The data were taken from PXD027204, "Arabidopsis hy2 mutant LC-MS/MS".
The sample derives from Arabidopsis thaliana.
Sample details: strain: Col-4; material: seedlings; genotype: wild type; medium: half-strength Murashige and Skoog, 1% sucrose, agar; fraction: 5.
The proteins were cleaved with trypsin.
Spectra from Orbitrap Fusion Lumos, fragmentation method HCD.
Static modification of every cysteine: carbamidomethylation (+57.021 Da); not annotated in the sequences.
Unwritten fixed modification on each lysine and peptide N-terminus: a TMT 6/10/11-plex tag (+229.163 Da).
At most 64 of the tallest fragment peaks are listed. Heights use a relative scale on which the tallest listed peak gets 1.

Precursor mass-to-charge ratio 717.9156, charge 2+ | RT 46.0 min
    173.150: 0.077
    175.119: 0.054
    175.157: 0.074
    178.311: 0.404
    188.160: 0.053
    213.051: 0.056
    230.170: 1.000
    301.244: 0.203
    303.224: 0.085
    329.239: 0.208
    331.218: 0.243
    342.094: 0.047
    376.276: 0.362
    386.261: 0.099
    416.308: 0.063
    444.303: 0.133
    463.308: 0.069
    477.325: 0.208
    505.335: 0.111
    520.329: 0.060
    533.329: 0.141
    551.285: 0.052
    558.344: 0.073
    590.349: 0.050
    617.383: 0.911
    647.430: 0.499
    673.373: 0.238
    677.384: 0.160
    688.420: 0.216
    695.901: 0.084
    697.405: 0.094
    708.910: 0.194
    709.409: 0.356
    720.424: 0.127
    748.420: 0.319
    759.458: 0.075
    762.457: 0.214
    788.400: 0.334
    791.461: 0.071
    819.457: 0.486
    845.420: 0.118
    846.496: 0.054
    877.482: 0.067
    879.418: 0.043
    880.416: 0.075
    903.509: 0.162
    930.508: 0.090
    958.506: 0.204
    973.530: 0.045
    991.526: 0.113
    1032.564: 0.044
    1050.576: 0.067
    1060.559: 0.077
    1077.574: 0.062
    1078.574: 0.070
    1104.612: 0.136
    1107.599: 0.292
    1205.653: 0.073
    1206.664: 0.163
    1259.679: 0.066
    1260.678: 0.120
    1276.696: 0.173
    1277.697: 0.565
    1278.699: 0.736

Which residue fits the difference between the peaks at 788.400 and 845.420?
With a residue mass of 57.021, glycine (G) matches the gap of 57.020.

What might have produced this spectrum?
1. TLNDN(+0.98)GITK (prob. 99%)

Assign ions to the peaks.
cleaved tag 230.170; a1 303.224; b1 331.218; y1 376.276; a2 416.308; b2 444.303; y2 477.325; b3 558.344; y4 647.430; b4 673.373; prec-H2O^2+ 708.910; y5 762.457; b5 788.400; b6 845.420; y6 877.482; a7 930.508; b7 958.506; y7 991.526; y8 1104.612